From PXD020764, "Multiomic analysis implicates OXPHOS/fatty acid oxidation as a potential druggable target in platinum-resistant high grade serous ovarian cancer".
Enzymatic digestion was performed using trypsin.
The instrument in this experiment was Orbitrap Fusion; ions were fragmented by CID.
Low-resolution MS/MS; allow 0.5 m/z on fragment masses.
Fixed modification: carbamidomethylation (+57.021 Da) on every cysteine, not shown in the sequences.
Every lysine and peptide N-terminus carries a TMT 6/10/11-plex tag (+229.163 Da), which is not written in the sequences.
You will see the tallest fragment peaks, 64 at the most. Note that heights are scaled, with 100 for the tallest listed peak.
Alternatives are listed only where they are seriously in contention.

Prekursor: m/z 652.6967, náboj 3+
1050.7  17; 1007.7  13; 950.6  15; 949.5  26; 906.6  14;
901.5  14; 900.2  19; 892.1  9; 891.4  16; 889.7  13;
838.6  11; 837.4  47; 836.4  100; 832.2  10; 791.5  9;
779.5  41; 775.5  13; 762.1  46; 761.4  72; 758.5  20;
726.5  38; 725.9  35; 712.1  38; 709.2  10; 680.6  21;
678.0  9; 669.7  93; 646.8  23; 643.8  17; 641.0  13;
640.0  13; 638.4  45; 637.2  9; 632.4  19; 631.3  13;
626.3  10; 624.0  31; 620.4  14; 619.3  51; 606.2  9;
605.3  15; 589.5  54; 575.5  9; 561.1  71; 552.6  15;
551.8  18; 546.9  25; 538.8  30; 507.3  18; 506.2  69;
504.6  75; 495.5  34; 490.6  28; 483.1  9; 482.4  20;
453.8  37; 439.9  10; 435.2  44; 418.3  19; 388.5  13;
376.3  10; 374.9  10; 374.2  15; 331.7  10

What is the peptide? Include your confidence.
RLYIMTLGCLAPYR
Est. probability: 0.99

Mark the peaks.
331.7 (b3^2+); 388.5 (b4^2+); 435.2 (y3); 453.8 (b5^2+); 504.6 (b6^2+); 506.2 (y4); 507.3 (y4 M+1); 551.8 (b7-18^2+); 561.1 (b7^2+); 589.5 (b8^2+); 619.3 (y5); 620.4 (y5 M+1); 646.8 (p-18^3+); 669.7 (b9^2+); 725.9 (b10^2+); 758.5 (b4-17); 761.4 (b11^2+ or y6-18); 775.5 (b4); 779.5 (y6); 836.4 (y7); 837.4 (y7 M+1); 891.4 (b13^2+); 906.6 (b5); 949.5 (y8); 950.6 (y8 M+1); 1007.7 (b6)

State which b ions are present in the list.
b3, b4, b5, b6, b7, b8, b9, b10 and b13.